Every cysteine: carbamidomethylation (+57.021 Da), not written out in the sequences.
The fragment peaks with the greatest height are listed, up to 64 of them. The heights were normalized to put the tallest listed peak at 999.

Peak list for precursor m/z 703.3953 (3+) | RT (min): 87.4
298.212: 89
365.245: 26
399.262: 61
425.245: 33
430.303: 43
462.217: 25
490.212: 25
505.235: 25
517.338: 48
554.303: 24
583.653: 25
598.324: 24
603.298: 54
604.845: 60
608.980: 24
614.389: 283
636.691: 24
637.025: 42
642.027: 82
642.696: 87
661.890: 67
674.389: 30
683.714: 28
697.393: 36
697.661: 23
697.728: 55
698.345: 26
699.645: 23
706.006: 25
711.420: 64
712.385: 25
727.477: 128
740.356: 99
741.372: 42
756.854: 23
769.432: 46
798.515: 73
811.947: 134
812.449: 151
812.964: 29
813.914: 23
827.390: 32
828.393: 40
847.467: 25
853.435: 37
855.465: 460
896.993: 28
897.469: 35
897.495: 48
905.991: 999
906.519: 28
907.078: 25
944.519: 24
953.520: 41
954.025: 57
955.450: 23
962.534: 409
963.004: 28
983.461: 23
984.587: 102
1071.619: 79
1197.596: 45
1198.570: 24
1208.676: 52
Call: ALITSSDVLHSWALPSLGLK [99%]
Precursor mass error: -1.7 ppm
Intensity explained: 72%
Source protein: Cytochrome c oxidase subunit 2 (COX2, J7KCM5)
Position in protein: 148-167
Observed mass: 2107.164 Da
Assigned peaks: 430.303: y4 | 517.338: y5 | 614.389: y6 | 727.477: y7 | 798.515: y8 | 984.587: y9 | 1071.619: y10 | 1208.676: y11 | 604.845: y11++ | 811.947: y15++ | 855.465: y16++ | 905.991: y17++ | 962.534: y18++ | 642.027: y18+++ | 298.212: b3 | 399.262: b4 | 896.993: y17-H2O++ | 897.469: y17-NH3++ | 953.520: y18-H2O++ | 954.025: y18-NH3++ | 697.393: precursor-H2O+++ | 697.728: precursor-NH3+++ | 812.449: y15++ M+1 | 897.495: y17-H2O++ M+1

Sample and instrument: Sample species: Adineta vaga. Recorded for this sample: material: whole animal soluble protein extract. enzyme=trypsin. MS/MS acquired on timsTOF Pro.